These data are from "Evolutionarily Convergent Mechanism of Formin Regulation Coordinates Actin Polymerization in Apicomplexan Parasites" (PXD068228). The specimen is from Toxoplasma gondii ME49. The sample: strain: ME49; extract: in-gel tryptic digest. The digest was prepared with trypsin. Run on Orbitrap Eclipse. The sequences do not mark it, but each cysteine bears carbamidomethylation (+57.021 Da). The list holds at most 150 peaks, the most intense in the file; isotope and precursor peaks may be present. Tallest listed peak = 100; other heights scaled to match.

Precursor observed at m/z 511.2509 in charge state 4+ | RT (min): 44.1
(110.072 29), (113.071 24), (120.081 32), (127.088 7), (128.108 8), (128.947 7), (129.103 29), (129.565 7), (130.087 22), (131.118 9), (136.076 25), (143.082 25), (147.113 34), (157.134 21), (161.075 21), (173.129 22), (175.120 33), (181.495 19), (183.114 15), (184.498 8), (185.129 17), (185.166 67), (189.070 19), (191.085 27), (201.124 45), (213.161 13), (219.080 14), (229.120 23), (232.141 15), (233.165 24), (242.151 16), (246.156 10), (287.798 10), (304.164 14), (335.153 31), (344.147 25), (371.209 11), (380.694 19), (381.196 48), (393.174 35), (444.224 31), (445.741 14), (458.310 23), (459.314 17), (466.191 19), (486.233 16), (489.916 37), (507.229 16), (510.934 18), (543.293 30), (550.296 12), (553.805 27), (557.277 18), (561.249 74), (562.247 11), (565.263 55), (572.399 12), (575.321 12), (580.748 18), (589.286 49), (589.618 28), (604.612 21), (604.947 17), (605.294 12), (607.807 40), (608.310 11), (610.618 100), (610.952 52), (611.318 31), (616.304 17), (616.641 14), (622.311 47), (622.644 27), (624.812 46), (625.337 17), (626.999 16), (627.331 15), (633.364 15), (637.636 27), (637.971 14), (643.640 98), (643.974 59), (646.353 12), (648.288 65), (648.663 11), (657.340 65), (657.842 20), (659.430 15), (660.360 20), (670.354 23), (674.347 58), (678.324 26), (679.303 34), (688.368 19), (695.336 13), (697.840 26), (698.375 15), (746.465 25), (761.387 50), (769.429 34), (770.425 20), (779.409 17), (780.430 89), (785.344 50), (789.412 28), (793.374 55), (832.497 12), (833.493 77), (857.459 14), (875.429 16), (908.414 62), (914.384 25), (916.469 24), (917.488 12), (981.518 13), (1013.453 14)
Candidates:
#1 LVDRVDALM(+15.99)VEHSPECR (prob. 99%)
Formula: C84H140N26O29S2
Precursor mass error: +1.2 ppm
Cleavages seen: 11 of 16
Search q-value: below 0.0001
Neutral mass: 2040.974 Da
Residues whose order the peaks leave open: D3-A7, P14-E15
Annotation:
  110.07 imm(H)
  175.12 y1
  185.17 a2
  213.16 b2
  335.15 y2
  371.21 int. VDR
  393.17 y6^2+
  486.23 int. DRVD
  507.23 y8^2+
  561.25 y4
  562.25 y4 iso1
  580.75 y9^2+
  610.62 y15^3+
  610.95 y15^3+ iso1
  643.64 y16^3+
  643.97 y16^3+ iso1
  648.29 y5
  769.43 b7
  770.43 b7 iso1
  785.34 y6
  914.38 y7
  1013.45 y8
Another precursor seems to contribute: IDDIVMCR [z=2] - b2 229.12, b3 344.15, y3 466.19, y4 565.26, y6 793.37